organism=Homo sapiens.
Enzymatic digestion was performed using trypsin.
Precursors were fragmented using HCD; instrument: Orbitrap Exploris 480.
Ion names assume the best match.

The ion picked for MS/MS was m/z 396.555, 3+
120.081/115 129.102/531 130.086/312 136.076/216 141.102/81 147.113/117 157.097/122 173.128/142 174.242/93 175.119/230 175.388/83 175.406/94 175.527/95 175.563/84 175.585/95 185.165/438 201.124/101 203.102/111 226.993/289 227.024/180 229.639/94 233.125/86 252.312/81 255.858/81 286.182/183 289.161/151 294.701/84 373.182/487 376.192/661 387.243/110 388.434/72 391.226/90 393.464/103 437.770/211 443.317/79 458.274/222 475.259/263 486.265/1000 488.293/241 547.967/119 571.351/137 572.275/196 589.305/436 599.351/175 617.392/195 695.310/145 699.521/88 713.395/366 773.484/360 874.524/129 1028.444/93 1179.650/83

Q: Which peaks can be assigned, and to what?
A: y1 +R 175.119 | y2 +N 289.161 | y3 +S 376.192 | y4 +V 475.259 | y5 +N 589.305 | b3 +TRD 373.182 | b4 +I 486.265 | b5 +I 599.351 | b6 +N 713.395 | y5-NH3 572.275 | a4 458.274 | a5 571.351

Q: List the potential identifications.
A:
  TRDIINVSNR, 99%

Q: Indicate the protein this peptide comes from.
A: Cyclin-Q (CCNQ, Q8N1B3), residues 90 to 99.

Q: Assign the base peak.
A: The m/z 486.265 peak is b4, meaning the first 4 residues (TRDI), charge 1+.

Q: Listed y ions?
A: y1, y2, y3, y4 and y5.

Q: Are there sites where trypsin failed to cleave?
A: 1, namely after R2.